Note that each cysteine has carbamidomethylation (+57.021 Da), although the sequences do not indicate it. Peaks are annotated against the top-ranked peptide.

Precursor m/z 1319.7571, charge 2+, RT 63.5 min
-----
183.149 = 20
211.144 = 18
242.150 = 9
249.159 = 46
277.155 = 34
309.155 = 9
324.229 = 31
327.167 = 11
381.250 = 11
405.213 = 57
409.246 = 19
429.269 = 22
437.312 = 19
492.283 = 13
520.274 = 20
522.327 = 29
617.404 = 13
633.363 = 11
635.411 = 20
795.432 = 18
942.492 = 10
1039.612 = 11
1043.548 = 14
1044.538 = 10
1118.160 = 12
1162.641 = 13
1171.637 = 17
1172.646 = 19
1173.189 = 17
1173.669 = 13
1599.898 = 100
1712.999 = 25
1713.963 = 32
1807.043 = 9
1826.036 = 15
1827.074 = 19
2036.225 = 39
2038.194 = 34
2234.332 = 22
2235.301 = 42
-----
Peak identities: 429.269 -> y4; 1162.641 -> y10; 1599.898 -> y14; 1712.999 -> y15 +L; 1826.036 -> y16 +L; 2036.225 -> y18 +PI; 2234.332 -> y20 +PT; 277.155 -> b2 +YI; 405.213 -> b3 +Q; 1039.612 -> b9; 1173.189 -> y21-NH3(2+); 795.432 -> b7-H2O; 249.159 -> a2; 183.149 -> int. PI-CO; 211.144 -> int. PI; 242.150 -> int. IQ; 309.155 -> int. QPT-H2O; 324.229 -> int. PIL; 327.167 -> int. QPT; 409.246 -> int. PTPI; 437.312 -> int. PILL; 522.327 -> int. PTPIL; 635.411 -> int. PTPILL
Proposed peptides:
1. YIQPTPILLPINILEDFTKPLSL (prob. 90%)
PTMs: none | Chemical formula: C127H204N26O34 | Calculated mass: 2637.5033 Da | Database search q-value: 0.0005 | From protein: ATP synthase subunit a, chloroplastic (atpI, Q3C1H1) | Location: 164-186 | Measured neutral mass: 2637.500 Da | Specificity: one end was not made by the enzyme | Stretches of unproven order: Y1-I2, P4-T5, P6-I7, P10-I13, L14-K19, P20-L23

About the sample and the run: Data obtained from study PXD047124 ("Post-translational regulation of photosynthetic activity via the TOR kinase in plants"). In terms of species, the sample is from Nicotiana benthamiana. The sample: material: leaf; treatment: biotin labelling; time: 30 min; extract: streptavidin enrichment of biotinylated proteins. The protein sample was treated with trypsin for digestion. These are HCD spectra acquired on Q Exactive.